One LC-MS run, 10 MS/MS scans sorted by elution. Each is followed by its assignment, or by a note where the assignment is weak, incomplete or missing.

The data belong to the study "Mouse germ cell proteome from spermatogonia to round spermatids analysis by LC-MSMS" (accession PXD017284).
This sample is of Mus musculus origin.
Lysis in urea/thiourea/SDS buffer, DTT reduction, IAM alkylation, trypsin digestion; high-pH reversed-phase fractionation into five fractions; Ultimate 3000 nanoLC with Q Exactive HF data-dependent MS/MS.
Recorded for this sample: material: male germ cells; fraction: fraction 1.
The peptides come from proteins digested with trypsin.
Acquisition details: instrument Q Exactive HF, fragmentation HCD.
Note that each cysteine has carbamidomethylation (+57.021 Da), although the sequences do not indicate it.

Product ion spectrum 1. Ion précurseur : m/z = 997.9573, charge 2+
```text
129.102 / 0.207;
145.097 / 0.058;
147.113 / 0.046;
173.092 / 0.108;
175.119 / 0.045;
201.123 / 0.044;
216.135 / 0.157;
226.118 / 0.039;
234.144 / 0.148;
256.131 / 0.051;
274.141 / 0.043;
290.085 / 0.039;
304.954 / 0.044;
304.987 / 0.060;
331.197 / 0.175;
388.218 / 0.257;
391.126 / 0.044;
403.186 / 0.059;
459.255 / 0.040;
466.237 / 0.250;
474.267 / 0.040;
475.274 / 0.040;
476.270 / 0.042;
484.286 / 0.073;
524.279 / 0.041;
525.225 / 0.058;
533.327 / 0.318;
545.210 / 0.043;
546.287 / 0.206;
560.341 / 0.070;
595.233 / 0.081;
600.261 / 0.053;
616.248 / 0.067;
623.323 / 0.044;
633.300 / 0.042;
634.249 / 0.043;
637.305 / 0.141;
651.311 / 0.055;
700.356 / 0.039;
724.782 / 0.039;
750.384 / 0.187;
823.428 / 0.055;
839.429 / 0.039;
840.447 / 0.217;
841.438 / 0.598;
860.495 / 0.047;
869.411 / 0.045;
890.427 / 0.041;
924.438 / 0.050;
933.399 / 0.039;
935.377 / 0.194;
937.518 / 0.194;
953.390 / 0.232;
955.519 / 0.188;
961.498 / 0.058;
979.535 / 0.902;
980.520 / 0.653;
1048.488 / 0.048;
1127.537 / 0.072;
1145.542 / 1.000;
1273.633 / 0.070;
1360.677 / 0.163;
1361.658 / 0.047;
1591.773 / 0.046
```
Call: TATECASKPGTTQDSAGPSK at M+1, 99%
Peak annotations: y1 (147.113), y2 (234.144), y3 (331.197), y4 (388.218), y5 (459.255), y6 (546.287), y9 (890.427), y11 (1048.488), y12 (1145.542), y13 (1273.633), y14 (1360.677), b2 (173.092), b3 (274.141), b4 (403.186), b6 (634.249), y1-H2O (129.102), y2-H2O (216.135), y12-H2O (1127.537), b3-H2O (256.131), a2 (145.097), internal-AGP (226.118), internal-TEC (391.126), internal-PGTTQD (600.261)

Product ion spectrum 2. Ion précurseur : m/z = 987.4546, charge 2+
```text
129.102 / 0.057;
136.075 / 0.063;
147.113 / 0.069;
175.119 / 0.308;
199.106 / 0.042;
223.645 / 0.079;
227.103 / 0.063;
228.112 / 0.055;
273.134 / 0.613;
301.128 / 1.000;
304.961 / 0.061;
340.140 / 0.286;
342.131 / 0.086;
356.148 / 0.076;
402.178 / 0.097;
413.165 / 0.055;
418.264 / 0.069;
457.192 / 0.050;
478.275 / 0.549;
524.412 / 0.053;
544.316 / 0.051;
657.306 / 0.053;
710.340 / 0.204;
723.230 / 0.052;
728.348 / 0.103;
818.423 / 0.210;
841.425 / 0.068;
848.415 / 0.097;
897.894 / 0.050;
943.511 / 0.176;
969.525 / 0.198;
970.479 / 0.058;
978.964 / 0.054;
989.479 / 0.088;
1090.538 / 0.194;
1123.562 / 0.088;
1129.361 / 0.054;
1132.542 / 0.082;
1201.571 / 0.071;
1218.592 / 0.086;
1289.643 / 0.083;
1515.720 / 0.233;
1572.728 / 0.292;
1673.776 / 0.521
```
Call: HYTGPEAQTGNPQN[+0.9840]GFVR, 99%
Peak annotations: y1 (175.119), y4 (478.275), y7 (818.423), y9 (989.479), y10 (1090.538), y11 (1218.592), y12 (1289.643), y14 (1515.720), y15 (1572.728), y16 (1673.776), b2 (301.128), b3 (402.178), y11-NH3 (1201.571), a2 (273.134), precursor-NH3²⁺ (978.964), internal-PE-CO (199.106), internal-PE (227.103), imm(Y) (136.075)

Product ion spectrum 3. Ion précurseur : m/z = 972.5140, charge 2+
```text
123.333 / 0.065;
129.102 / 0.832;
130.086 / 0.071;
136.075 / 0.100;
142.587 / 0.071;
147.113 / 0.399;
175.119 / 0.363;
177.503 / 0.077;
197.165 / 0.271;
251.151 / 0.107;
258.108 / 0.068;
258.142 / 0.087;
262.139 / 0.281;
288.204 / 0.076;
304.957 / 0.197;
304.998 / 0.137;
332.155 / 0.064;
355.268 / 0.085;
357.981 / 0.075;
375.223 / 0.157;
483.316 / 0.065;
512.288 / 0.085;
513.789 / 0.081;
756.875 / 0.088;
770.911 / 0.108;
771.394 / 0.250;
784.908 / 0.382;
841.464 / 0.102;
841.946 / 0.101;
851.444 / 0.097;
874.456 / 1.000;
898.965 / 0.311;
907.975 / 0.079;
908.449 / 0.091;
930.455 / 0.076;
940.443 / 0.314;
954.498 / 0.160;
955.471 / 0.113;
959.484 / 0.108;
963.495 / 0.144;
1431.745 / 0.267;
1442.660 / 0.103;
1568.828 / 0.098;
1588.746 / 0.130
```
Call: KLIEQYELREEHIDK at M+1, 90%
Peak annotations: y1 (147.113), y2 (262.139), y3 (375.223), y4 (512.288), y12 (1588.746), y14²⁺ (907.975), b3 (355.268), b11 (1431.745), b12 (1568.828), b12²⁺ (784.908), b13²⁺ (841.464), b14²⁺ (898.965), y1-H2O (129.102), y1-NH3 (130.086), y7-H2O (908.449), precursor-NH3²⁺ (963.495), imm(Y) (136.075)

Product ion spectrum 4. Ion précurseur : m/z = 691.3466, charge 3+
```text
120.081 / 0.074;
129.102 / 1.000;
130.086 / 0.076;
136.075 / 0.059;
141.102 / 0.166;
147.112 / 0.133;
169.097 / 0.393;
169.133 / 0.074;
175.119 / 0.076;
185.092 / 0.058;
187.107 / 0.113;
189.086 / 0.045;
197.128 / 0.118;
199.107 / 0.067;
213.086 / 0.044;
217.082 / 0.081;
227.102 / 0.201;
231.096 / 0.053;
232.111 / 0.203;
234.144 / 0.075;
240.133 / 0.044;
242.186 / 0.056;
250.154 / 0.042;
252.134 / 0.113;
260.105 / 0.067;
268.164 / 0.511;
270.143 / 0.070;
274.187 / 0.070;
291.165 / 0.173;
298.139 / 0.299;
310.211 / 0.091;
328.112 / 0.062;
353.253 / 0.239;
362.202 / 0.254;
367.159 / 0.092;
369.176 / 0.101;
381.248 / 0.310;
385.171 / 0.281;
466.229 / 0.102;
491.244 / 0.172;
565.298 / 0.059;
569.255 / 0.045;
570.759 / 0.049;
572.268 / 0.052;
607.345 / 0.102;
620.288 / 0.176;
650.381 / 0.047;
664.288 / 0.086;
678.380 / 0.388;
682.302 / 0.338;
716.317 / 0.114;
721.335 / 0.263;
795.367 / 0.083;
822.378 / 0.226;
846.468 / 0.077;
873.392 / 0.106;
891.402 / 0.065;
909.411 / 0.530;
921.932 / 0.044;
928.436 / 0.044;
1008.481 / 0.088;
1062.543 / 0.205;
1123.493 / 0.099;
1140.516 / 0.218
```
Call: APVIPEAPATDVSTTEEAGSK at M+2, 99%
Peak annotations: y1 (147.112), y2 (234.144), y3 (291.165), y4 (362.202), y5 (491.244), y6 (620.288), y7 (721.335), y8 (822.378), y9 (909.411), y10 (1008.481), b2 (169.097), b3 (268.164), b4 (381.248), b6 (607.345), b7 (678.380), b9 (846.468), b11 (1062.543), y1-H2O (129.102), y1-NH3 (130.086), y9-H2O (891.402), b3-H2O (250.154), a2 (141.102), a4 (353.253), a7 (650.381), internal-PV-CO (169.133), internal-VS (187.107), internal-ST (189.086), internal-PV (197.128), internal-PE-CO (199.107), internal-TE-H2O (213.086), internal-TD (217.082), internal-PE (227.102), internal-TE (231.096), internal-APA (240.133), internal-PAT-H2O (252.134), internal-PAT (270.143), internal-PEA (298.139), internal-PVI (310.211), internal-EAPA (369.176), internal-PATD (385.171), internal-PEAPA (466.229)

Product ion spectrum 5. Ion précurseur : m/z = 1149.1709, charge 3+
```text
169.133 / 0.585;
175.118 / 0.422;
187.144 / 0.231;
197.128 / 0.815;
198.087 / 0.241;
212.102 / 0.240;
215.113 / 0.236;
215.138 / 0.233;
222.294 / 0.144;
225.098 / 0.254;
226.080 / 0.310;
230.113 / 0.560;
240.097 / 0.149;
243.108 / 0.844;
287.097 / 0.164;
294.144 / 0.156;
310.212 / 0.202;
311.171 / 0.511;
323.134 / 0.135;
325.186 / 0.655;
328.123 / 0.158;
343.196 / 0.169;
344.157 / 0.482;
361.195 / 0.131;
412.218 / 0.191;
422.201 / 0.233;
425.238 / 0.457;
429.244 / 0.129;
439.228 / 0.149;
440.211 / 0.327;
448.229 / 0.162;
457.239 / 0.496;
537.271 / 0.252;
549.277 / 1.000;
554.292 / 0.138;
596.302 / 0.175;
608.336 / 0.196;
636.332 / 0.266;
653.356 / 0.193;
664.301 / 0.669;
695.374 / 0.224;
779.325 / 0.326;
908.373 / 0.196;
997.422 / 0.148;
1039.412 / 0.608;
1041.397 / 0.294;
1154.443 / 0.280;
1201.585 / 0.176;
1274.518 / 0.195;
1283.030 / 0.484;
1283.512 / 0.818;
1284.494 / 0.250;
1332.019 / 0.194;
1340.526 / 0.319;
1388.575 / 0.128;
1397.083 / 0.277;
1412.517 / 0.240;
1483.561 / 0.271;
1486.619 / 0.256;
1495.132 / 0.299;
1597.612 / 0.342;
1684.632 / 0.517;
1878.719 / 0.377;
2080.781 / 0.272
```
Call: ITQNPVIN[+0.9840]GNVTLSDGHSNAEEDMEDDTSWR, 70%; else ITQNPVINGN[+0.9840]VTLSDGHSNAEEDMEDDTSWR, 20%
Peak annotations, assuming the first: y1 (175.118), y2 (361.195), y3 (448.229), y4 (549.277), y5 (664.301), y6 (779.325), y7 (908.373), y8 (1039.412), y9 (1154.443), y11 (1412.517), y12 (1483.561), y13 (1597.612), y14 (1684.632), y16 (1878.719), y18 (2080.781), y23²⁺ (1283.030), y24²⁺ (1340.526), y25²⁺ (1397.083), y27²⁺ (1495.132), b2 (215.138), b3 (343.196), b4 (457.239), b5 (554.292), b6 (653.356), y23-NH3²⁺ (1274.518), y24-NH3²⁺ (1332.019), y25-NH3²⁺ (1388.575), y27-NH3²⁺ (1486.619), b2-H2O (197.128), b3-H2O (325.186), b4-H2O (439.228), b4-NH3 (440.211), b5-NH3 (537.271), b6-NH3 (636.332), a2 (187.144), a4 (429.244), internal-NP (212.102), internal-QN-CO (215.113), internal-HS (225.098), internal-TQ (230.113), internal-QN (243.108), internal-N[+0.9840]GN (287.097), internal-PVI (310.212), internal-NPV (311.171), internal-TQN (344.157), internal-PVIN[+0.9840] (425.238), internal-PVIN[+0.9840]GN (596.302)

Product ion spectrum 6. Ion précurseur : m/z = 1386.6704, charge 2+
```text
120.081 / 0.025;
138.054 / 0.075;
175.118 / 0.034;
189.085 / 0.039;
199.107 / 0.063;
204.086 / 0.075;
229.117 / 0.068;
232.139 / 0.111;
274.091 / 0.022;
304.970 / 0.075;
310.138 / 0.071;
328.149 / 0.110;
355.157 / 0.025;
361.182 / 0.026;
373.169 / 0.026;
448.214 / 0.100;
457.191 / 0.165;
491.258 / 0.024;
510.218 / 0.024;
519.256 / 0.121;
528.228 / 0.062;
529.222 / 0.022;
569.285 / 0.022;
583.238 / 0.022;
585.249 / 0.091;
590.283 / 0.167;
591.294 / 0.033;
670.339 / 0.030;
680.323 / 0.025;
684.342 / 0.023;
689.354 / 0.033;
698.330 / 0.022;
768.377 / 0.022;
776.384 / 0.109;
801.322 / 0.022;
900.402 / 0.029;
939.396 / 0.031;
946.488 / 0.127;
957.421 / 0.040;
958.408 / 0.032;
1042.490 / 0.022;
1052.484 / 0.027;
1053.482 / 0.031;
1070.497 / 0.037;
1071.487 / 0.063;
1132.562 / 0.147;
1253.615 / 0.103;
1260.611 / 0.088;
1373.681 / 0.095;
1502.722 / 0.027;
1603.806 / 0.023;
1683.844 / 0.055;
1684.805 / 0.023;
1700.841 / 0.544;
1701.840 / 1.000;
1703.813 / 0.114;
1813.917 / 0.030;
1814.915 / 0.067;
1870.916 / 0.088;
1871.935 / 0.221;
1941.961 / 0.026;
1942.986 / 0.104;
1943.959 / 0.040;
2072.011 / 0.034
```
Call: VEGSPTEEAGLPTELQGEGLSVAASEGR at M+2, 99%
Peak annotations: y1 (175.118), y2 (232.139), y3 (361.182), y4 (448.214), y5 (519.256), y6 (590.283), y7 (689.354), y8 (776.384), y10 (946.488), y12 (1132.562), y13 (1260.611), y14 (1373.681), y15 (1502.722), y16 (1603.806), y17 (1700.841), y18 (1813.917), y19 (1870.916), y20 (1941.961), b2 (229.117), b4 (373.169), b9 (900.402), b10 (957.421), b11 (1070.497), b4-H2O (355.157), b10-H2O (939.396), b11-H2O (1052.484), internal-PT (199.107), internal-PTE-H2O (310.138), internal-PTE (328.149), internal-PTEE (457.191), internal-PTEEA (528.228), internal-PTELQ (569.285), internal-PTEEAG (585.249), b11-H2O isotope (1053.482), y17 isotope (1701.840), y18 isotope (1814.915), y19 isotope (1871.935)

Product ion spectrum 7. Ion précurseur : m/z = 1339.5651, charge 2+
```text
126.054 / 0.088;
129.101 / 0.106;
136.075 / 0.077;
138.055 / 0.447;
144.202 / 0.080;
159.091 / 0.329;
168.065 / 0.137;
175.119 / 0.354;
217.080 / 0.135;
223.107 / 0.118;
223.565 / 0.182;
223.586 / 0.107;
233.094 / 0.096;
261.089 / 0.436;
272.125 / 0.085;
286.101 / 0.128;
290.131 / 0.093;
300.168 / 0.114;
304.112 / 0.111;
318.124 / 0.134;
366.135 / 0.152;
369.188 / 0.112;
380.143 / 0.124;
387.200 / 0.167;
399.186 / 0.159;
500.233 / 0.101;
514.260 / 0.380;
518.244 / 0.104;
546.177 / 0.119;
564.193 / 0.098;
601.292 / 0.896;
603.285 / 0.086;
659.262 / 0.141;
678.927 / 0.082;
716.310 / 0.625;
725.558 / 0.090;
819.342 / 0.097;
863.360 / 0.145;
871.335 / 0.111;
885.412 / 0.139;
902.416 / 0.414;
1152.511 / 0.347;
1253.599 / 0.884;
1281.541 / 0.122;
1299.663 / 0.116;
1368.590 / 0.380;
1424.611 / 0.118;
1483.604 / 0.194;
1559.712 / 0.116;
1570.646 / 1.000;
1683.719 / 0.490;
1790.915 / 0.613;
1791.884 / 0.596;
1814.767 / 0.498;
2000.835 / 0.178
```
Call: MESESLWMISDSESYSVDSHTEK at M+1, 99%
Peak annotations: y4 (514.260), y5 (601.292), y6 (716.310), y8 (902.416), y10 (1152.511), y11 (1281.541), y12 (1368.590), y13 (1483.604), y14 (1570.646), y15 (1683.719), y16 (1814.767), y17 (2000.835), b2 (261.089), b5 (564.193), b7 (863.360), y1-H2O (129.101), b5-H2O (546.177), b6-H2O (659.262), a2 (233.094), internal-ES (217.080), internal-SES-H2O (286.101), internal-WM-CO (290.131), internal-LW (300.168), internal-SES (304.112), internal-WM (318.124), internal-SLW-H2O (369.188), internal-ESY (380.143), internal-SLW (387.200), internal-SLWM (518.244), imm(Y) (136.075), imm(W) (159.091)

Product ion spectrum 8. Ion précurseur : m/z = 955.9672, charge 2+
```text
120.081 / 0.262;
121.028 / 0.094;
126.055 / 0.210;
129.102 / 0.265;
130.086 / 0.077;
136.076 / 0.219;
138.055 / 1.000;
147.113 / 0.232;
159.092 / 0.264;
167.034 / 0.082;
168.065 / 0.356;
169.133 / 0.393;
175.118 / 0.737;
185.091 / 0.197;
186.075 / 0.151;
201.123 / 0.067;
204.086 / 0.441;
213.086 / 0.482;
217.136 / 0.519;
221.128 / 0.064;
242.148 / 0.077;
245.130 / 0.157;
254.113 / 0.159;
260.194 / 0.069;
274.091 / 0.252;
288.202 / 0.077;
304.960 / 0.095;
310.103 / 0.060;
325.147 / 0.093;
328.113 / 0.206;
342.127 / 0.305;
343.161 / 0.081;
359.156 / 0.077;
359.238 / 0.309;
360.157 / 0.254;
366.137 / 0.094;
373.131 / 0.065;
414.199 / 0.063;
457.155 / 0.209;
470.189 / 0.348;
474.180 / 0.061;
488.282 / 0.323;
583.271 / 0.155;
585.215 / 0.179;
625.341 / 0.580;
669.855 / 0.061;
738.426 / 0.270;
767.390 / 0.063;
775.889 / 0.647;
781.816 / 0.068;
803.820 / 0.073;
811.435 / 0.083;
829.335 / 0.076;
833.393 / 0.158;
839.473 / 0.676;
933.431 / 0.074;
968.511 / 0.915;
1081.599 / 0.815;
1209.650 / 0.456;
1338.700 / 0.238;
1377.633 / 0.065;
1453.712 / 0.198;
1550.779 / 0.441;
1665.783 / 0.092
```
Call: IMDPDEQLETLHEALR at M+1, 99%
Peak annotations: y1 (175.118), y2 (288.202), y3 (359.238), y4 (488.282), y5 (625.341), y6 (738.426), y7 (839.473), y8 (968.511), y9 (1081.599), y10 (1209.650), y11 (1338.700), y11²⁺ (669.855), y12 (1453.712), y13 (1550.779), y13²⁺ (775.889), y14 (1665.783), y14²⁺ (833.393), b2 (245.130), b3 (360.157), b7 (829.335), y13-NH3²⁺ (767.390), a2 (217.136), internal-DP-CO (185.091), internal-DP (213.086), internal-QL (242.148), internal-DPD (328.113), internal-PDE (342.127), internal-DEQ (373.131), internal-DPDE (457.155), internal-PDEQ (470.189), internal-PDEQL (583.271)

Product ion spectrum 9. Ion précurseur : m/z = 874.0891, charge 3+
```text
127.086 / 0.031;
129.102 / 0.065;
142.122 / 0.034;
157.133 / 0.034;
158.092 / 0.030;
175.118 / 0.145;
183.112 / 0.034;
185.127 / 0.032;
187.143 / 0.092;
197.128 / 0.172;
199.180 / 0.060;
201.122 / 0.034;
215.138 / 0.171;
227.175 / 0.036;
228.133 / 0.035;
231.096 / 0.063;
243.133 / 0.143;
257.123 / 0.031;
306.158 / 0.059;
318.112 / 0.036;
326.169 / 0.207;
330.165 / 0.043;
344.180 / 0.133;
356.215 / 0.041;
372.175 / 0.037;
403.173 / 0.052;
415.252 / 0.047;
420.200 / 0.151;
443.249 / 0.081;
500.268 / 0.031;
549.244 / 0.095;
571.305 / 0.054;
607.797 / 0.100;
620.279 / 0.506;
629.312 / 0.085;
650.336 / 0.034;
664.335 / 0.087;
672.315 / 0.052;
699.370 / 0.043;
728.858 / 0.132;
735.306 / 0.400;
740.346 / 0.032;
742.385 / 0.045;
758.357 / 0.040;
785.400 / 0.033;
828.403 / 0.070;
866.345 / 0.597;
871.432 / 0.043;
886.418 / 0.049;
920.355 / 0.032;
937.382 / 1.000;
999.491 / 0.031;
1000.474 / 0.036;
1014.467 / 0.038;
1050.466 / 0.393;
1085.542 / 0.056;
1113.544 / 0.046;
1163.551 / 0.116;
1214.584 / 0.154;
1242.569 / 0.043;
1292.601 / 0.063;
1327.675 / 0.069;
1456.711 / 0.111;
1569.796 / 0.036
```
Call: LTEVQQEKEELELIAMDAENMR at M+1, 99%
Peak annotations: y1 (175.118), y2 (306.158), y3 (420.200), y4 (549.244), y5 (620.279), y6 (735.306), y7 (866.345), y8 (937.382), y9 (1050.466), y10 (1163.551), y11 (1292.601), b2 (215.138), b3 (344.180), b4 (443.249), b5 (571.305), b6 (699.370), b7 (828.403), b9 (1085.542), b10 (1214.584), b10²⁺ (607.797), b11 (1327.675), b11²⁺ (664.335), b12 (1456.711), b12²⁺ (728.858), b13 (1569.796), b13²⁺ (785.400), y1-NH3 (158.092), y3-NH3 (403.173), y8-NH3 (920.355), b2-H2O (197.128), b3-H2O (326.169), a2 (187.143), a4 (415.252), internal-IA-CO (157.133), internal-IA (185.127), internal-LI-CO (199.180), internal-LI (227.175), internal-VQ (228.133), internal-TE (231.096), internal-EL (243.133), internal-QQ (257.123), internal-AMD (318.112), internal-TEV (330.165), internal-LEL (356.215), internal-EEL (372.175), internal-KEEL (500.268)

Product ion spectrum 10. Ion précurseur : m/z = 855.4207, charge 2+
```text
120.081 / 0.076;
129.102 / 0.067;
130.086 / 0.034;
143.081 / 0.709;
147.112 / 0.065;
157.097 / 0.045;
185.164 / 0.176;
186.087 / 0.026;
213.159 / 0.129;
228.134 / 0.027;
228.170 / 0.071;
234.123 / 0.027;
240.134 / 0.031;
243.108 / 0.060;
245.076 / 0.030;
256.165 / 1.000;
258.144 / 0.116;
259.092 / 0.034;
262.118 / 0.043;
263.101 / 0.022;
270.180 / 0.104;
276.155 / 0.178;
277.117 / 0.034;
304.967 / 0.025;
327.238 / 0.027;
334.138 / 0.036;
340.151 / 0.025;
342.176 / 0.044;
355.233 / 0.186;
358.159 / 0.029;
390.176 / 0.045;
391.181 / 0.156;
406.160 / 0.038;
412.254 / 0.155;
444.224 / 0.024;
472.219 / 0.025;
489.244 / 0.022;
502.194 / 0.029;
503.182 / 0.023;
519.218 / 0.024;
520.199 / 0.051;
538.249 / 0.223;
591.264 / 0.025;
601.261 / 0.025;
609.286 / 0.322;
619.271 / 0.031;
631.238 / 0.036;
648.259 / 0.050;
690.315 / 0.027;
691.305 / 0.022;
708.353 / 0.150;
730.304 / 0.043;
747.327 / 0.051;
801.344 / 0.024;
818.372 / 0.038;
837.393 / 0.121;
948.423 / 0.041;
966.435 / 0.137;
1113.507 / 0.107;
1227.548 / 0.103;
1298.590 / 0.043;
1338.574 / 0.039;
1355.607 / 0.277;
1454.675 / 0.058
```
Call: [+43.0058]-VLVGANFEEVAFDEK, 90%
Peak annotations: y1 (147.112), y2 (276.155), y3 (391.181), y4 (538.249), y5 (609.286), y6 (708.353), y7 (837.393), y8 (966.435), y9 (1113.507), y10 (1227.548), y11 (1298.590), y12 (1355.607), y13 (1454.675), b1 (143.081), b2 (256.165), b3 (355.233), b4 (412.254), y1-H2O (129.102), y1-NH3 (130.086), y2-H2O (258.144), y8-H2O (948.423), y12-NH3 (1338.574), a2 (228.170), a3 (327.238), internal-VG (157.097), internal-LV-CO (185.164), internal-AN (186.087), internal-LV (213.159), internal-VGA (228.134), internal-NF-CO (234.123), internal-GAN (243.108), internal-DE (245.076), internal-EE (259.092), internal-NF (262.118), internal-FD (263.101), internal-LVG (270.180), internal-FE (277.117), internal-AFD (334.138), internal-EEV-H2O (340.151), internal-VGAN (342.176), internal-EEV (358.159), internal-GANF (390.176), internal-FEE (406.160), internal-NFEE (520.199), imm(F) (120.081)